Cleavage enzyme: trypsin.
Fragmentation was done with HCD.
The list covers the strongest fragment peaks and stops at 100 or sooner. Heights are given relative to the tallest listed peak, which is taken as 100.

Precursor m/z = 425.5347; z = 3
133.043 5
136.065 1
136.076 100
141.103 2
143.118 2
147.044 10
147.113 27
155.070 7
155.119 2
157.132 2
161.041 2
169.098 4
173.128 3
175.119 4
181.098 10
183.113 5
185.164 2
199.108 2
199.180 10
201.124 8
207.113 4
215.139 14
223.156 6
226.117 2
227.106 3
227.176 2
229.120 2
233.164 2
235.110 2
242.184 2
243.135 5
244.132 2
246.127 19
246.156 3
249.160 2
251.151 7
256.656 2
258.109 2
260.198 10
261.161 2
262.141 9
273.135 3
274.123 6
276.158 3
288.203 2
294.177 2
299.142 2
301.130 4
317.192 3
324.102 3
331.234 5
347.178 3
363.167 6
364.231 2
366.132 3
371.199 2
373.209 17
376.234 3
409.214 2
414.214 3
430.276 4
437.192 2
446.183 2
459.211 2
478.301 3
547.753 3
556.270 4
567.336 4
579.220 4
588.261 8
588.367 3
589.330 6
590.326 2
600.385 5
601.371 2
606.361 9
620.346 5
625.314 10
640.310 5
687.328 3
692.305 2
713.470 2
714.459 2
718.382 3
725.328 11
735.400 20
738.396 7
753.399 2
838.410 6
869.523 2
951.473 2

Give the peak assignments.
y1 +K 147.113
y2 +D 262.141
y4 +YY 588.261
y5 +H 725.328
y5 2+ 363.167
y6 +L 838.410
y8 2+ +C(+57.02)L 556.270
b2 +YC(+57.02) 324.102
b3 +L 437.192
b5 +LH 687.328
y2-H2O 244.132
y8-NH3 2+ 547.753
int(LHY) 414.214
int(HYYD) 579.220
imm. C(cam) 133.043
imm. Y 136.076

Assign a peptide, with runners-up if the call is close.
YC(+57.02)LLHYYDK (prob. 99%)

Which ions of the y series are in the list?
y1, y2, y4, y5, y6 and y8.

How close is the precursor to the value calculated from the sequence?
Calculated m/z: 425.5340; error: +1.7 ppm.

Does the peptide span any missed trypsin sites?
None.

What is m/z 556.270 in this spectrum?
The peak at m/z 556.270 is assigned to y8 2+, which represents the last 8 residues (CLLHYYDK), charge 2+.